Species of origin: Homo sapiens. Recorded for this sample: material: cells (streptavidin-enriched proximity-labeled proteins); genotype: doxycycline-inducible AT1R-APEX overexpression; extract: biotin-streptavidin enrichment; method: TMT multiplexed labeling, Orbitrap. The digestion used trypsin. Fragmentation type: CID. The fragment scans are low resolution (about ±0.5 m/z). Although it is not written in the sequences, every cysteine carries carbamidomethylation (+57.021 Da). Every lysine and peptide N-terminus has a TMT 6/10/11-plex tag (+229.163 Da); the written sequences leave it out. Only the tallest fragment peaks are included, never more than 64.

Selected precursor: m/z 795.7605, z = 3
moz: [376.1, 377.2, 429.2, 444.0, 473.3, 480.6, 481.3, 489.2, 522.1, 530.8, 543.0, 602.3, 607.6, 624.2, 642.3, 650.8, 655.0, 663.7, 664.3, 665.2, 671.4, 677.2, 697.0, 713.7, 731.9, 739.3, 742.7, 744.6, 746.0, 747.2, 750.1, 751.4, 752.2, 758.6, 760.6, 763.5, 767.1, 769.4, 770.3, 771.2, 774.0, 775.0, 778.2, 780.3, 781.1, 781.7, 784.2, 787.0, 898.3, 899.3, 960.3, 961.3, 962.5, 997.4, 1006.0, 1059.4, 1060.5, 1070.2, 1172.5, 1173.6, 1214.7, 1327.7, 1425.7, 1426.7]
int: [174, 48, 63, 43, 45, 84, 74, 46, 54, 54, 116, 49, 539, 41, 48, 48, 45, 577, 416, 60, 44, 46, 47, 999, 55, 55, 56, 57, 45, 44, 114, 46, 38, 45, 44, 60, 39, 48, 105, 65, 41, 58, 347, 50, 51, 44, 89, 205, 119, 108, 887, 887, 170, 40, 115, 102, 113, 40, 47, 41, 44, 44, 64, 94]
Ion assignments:
  522.1 y4
  750.1 y6
  376.1 y6^2+
  960.3 y8
  480.6 y8^2+
  1059.4 y9
  1172.5 y10
  770.3 b5
  898.3 b6
  663.7 b9^2+
  1425.7 b10
  713.7 b10^2+
  1006.0 b15^2+
  624.2 b4-18
  771.2 b5 13C
  1173.6 y10 13C
Candidates, best first: {"SDPLQQWELVPIEVFEAR": "90%"}
Modified residues: only the fixed ones
Molecular formula: C107[13C]4H170N25[15N]O32
Precursor error: +0.7 ppm
Matched intensity: 42%
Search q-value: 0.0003
Protein: Myotubularin-related protein 5 (SBF1, O95248)
Protein's organism: Homo sapiens
Observed mass: 2384.260 Da